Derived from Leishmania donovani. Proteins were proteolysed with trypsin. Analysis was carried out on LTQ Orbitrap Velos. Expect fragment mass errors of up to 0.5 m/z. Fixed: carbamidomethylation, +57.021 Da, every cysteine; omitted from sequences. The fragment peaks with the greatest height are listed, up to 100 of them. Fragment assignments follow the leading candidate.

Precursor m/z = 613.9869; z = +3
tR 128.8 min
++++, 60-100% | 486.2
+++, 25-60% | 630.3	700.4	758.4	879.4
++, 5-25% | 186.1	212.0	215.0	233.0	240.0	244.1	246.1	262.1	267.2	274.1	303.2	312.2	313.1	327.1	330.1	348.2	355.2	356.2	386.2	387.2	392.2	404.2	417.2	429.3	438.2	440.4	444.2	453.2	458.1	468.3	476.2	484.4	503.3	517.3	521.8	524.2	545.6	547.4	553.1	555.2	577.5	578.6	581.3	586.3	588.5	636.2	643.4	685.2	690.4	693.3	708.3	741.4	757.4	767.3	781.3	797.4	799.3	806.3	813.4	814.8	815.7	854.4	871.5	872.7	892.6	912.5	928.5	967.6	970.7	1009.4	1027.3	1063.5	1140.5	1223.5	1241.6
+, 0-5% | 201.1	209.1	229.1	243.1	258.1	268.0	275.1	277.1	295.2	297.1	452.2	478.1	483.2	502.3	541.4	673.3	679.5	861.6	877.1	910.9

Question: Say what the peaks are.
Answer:
b2 212.0
y2 244.1
b3-H2O 295.2
y3-NH3 355.2
y4 429.3
y5-H2O 468.3
b4 476.2
y5 486.2
y6-H2O 581.3
b5 636.2
y7 700.4
b6-H2O 781.3
b6 799.3
y8 813.4
y14²⁺ 814.8
b7 912.5
y9 928.5
b8-H2O 1009.4
b8 1027.3
b9 1140.5
b10-H2O 1223.5
b10 1241.6

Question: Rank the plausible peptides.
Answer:
  PNTYCYLDITIGGKPK (confident)

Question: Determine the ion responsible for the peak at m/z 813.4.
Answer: Peak at m/z 813.4, assigned y8: the last 8 residues (ITIGGKPK), charge 1+.